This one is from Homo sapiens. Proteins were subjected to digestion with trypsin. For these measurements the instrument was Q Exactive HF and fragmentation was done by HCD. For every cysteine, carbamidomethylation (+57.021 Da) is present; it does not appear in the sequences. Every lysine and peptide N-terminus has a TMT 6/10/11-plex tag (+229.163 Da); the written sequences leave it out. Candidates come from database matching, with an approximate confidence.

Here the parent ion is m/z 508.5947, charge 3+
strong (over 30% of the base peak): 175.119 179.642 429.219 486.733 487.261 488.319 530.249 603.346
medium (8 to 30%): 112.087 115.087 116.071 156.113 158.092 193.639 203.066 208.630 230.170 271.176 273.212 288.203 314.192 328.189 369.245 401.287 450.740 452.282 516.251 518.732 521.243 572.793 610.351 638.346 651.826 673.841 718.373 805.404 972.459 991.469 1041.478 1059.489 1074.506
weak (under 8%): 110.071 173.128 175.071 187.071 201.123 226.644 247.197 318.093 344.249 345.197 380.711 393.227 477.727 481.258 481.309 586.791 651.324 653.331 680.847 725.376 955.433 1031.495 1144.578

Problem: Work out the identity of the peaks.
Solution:
ion	m/z
immonium R-NH3	112.087
y1-NH3	158.092
y1	175.119
b1 2+	193.639
intact tag	230.170
y2-NH3	271.176
y2	288.203
int SDD	318.093
y3	401.287
prec-CH4SO 3+	487.261
y4	488.319
b7 2+	518.732
y5	603.346
y6	718.373
y7	805.404
b7-CH4SO	972.459
y9	991.469
b8-CH4SO	1059.489
y10-CH4SO	1074.506

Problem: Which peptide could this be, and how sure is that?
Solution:
* RM[+15.9949]GESDDSILR (0.99)

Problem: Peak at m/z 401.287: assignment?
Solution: The signal at m/z 401.287 is annotated y3: the last 3 residues (ILR), charge 1+.

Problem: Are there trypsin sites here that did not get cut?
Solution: The peptide has 1, after R1.

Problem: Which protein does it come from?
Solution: Small ribosomal subunit protein eS21 (RPS21, P63220), residues 61 to 71.